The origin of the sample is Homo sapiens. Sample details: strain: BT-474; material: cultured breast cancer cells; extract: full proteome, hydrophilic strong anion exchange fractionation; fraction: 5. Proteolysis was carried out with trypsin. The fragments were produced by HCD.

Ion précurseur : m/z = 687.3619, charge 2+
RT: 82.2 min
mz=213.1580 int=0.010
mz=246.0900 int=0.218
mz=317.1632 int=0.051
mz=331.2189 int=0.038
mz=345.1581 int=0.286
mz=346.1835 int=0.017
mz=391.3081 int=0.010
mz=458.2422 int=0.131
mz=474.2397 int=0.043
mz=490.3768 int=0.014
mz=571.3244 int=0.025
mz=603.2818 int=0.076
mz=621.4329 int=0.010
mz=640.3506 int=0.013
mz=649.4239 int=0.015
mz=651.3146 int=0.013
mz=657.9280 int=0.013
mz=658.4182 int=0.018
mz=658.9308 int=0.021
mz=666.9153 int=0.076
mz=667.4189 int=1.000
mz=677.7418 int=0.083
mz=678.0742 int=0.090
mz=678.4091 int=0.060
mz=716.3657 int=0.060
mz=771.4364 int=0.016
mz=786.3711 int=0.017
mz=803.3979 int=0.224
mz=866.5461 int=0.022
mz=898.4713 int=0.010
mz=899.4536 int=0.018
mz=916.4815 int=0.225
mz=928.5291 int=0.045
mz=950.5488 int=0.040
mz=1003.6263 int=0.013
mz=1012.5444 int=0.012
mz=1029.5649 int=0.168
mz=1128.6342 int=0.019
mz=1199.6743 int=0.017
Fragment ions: 346.1835 (y3 +GNR), 474.2397 (y4 +Q), 603.2818 (y5 +E), 716.3657 (y6 +L), 803.3979 (y7 +S), 916.4815 (y8 +L), 1029.5649 (y9 +I), 1128.6342 (y10 +V), 1199.6743 (y11 +A), 246.0900 (b2 +(carb)-MA), 345.1581 (b3 +V), 458.2422 (b4 +I), 571.3244 (b5 +L), 771.4364 (b7 +SL), 786.3711 (y7-NH3), 898.4713 (y8-H2O), 899.4536 (y8-NH3), 1012.5444 (y9-NH3), 640.3506 (b6-H2O), 317.1632 (a3), 213.1580 (internal VI)
Match: (carb)-MAVILSLEQGNR
Confidence: 0.99
Also possible: -
PTMs: carbamylation on the N-terminus
Elemental formula: C57H100N18O19S
Matched intensity: 51%
Backbone bonds with an ion: 9 of 11
Organism: Homo sapiens
Order taken from the database: G10-R12